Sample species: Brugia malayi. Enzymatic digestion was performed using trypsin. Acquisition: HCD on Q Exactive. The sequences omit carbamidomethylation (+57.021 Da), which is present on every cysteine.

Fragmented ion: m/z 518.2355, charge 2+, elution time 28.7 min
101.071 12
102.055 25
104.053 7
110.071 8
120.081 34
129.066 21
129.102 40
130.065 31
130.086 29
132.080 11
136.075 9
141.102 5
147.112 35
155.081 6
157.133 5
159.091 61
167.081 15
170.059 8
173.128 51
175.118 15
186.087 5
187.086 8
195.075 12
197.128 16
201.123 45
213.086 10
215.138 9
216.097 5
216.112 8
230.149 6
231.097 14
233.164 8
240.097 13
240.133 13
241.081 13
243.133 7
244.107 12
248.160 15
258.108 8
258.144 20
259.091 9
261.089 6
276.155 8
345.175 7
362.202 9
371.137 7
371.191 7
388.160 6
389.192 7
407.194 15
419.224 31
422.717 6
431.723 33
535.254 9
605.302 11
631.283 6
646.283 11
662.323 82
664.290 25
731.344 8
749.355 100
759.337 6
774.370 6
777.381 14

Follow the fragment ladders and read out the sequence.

With m/z 518.2355 and charge 2+, the precursor has a neutral mass of 1034.456 Da.

Stepping through the y ions from the C-terminus, beginning from water plus a proton (19.018):
y1 147.112: +128.094 = K
y2 276.155: +129.043 = E
y3 407.194: +131.039 = M
y4 535.254: +128.060 = Q
y5 664.290: +129.036 = E
y6 777.381: +113.091 = L/I
The gap from the last y ion to the whole peptide (MH+) is 258.08, which corresponds to tentatively E + E

These singly charged ions give only part of the sequence: (258.08 Da)LEQMEK. Mass does not tell L from I, so L stands for either.

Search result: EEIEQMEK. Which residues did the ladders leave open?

258.08: EE, 258.085 by calculation
Whole peptide: calculated 1034.459 Da, measured 1034.456.

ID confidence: high
Peak labels: [(129.102, "y(1)-H2O"), (147.112, "y(1)"), (130.086, "y(1)-NH3"), (102.055, "a(1)"), (664.290, "y(5)"), (258.144, "y(2)-H2O"), (407.194, "y(3)"), (231.097, "a(2)"), (777.381, "y(6)"), (241.081, "b(2)-H2O"), (101.071, "immonium Q"), (646.283, "y(5)-H2O"), (535.254, "y(4)"), (259.091, "b(2)"), (276.155, "y(2)"), (389.192, "y(6)^2+"), (104.053, "immonium M"), (371.191, "internal IEQ")]